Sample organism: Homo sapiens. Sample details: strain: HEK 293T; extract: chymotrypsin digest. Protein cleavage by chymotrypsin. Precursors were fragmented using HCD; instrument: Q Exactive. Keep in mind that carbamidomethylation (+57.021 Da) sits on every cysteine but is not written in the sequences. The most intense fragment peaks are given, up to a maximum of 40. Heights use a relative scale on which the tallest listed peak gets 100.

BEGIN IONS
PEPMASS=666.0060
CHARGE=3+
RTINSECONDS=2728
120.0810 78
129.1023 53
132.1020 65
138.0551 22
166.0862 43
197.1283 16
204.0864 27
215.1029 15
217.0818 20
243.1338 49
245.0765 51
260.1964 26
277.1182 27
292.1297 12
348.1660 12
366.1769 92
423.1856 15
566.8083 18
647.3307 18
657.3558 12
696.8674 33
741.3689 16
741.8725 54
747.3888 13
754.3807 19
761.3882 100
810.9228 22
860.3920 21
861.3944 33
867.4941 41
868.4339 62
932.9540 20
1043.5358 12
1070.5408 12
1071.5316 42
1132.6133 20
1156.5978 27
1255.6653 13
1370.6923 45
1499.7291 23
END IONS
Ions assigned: [(132.1020, "y1"), (243.1338, "y2-18"), (348.1660, "b3-18"), (366.1769, "b3"), (566.8083, "b10^2"), (696.8674, "b12^2"), (761.3882, "b13^2"), (810.9228, "b14^2"), (868.4339, "b15^2"), (932.9540, "b16^2"), (1132.6133, "b10")]
ID: VEHPEVARLTPYEVDEL (high, 90%)
Molecular formula: C89H138N22O30; Precursor error: +0.6 ppm; Matched intensity: 38%; Backbone bonds with an ion: 7 of 16; Measured neutral mass: 1994.996 Da; Order not fixed by the main ion series: V1-H3, P4-T10, P11-Y12